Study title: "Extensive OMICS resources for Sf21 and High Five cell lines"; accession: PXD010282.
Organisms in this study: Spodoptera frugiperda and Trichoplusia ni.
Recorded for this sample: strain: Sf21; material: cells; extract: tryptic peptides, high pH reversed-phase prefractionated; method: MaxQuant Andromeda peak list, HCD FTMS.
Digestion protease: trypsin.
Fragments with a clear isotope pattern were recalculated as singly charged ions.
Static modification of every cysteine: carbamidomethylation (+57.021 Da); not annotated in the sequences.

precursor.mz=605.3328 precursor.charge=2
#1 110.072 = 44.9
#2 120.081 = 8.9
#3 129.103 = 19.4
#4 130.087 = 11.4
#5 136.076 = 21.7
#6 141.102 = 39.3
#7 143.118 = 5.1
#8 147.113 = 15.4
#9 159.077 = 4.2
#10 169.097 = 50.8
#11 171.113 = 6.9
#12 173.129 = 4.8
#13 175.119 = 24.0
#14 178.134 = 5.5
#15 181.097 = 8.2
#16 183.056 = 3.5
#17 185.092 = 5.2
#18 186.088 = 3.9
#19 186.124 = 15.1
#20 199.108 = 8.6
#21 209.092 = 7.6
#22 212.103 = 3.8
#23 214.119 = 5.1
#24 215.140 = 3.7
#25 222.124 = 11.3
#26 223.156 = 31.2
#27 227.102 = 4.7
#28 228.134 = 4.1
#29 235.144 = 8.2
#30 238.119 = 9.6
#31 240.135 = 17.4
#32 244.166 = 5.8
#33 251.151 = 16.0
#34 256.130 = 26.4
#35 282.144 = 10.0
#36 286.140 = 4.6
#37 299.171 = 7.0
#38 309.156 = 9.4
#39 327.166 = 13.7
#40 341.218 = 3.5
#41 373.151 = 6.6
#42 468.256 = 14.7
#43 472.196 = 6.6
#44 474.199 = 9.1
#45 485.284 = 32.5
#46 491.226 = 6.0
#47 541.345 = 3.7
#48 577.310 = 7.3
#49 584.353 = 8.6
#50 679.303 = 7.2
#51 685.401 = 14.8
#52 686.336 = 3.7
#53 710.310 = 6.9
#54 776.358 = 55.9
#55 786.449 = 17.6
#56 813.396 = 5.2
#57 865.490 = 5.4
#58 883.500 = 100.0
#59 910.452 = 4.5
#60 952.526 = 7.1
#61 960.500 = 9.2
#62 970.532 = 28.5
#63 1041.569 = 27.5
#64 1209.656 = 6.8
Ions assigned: a2 = 141.102; int AS = 159.077; b2 = 169.097; int PT-28 = 171.113; y1 = 175.119; int PT-18 = 181.097; int SP = 185.092; int NV-28 = 186.124; int PT = 199.108; int PN = 212.103; int NV = 214.119; b3-18 = 222.124; int PAS-18 = 238.119; b3 = 240.135; int PAS = 256.130; int SPT = 286.140; a4 = 299.171; b4-18 = 309.156; b4 = 327.166; y4-17 = 468.256; y4 = 485.284; y5 = 584.353; y6 = 685.401; y7 = 786.449; y8-18 = 865.490; y8 = 883.500; y9-18 = 952.526; y9 = 970.532; y10 = 1041.569; parent = 1209.656
Top hit: APASPTTVPNVR (confidence 0.99)
Modified residues: none | Chemical formula: C52H88N16O17 | Theoretical neutral mass: 1208.6513 Da | Mass error: -0.2 ppm | Intensity explained: 59% | Bond coverage: 8 of 11 | Precursor neutral mass: 1208.651 Da